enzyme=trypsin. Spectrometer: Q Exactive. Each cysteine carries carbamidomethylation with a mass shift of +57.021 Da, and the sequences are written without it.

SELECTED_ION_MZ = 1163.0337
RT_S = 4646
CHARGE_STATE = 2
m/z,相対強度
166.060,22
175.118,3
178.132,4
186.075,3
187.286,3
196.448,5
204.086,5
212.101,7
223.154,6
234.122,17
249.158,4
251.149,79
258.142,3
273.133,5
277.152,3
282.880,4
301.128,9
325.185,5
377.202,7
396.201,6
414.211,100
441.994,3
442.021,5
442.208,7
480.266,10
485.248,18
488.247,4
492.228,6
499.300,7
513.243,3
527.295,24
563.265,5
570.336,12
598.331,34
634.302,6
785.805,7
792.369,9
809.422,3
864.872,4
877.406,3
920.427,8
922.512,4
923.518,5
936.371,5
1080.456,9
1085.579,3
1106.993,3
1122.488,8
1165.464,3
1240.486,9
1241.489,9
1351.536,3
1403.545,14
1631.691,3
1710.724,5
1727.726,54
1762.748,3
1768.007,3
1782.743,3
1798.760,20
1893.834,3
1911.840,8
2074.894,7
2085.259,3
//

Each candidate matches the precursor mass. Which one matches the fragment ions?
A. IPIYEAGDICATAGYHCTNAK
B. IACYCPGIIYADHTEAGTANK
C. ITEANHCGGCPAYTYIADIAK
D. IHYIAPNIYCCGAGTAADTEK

IHYIAPNIYCCGAGTAADTEK, option D.

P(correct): 0.99
Marked peaks: 414.211 = b(3), 251.149 = b(2), 1727.726 = y(16), 598.331 = b(5), 527.295 = b(4), 1798.760 = y(17), 485.248 = HYIA internal, 1403.545 = y(13), 570.336 = a(5), 301.128 = HY internal, 792.369 = y(8), 1241.489 = y(12) M+1, 1080.456 = y(11), 1240.486 = y(12), 920.427 = y(10), 1911.840 = y(18), 212.101 = PN internal, 377.202 = y(3), 2074.894 = y(19), 499.300 = a(4), 396.201 = b(3)-H2O, 223.154 = a(2), 634.302 = y(6), 492.228 = y(4), 563.265 = y(5), 273.133 = HY-CO internal, 923.518 = b(8) M+1, 325.185 = PNI internal, 922.512 = b(8), 488.247 = PNIY internal, 249.158 = YI-CO internal, 809.422 = b(7), 1893.834 = y(18)-H2O, 277.152 = YI internal, 258.142 = y(2)-H2O, 1085.579 = b(9)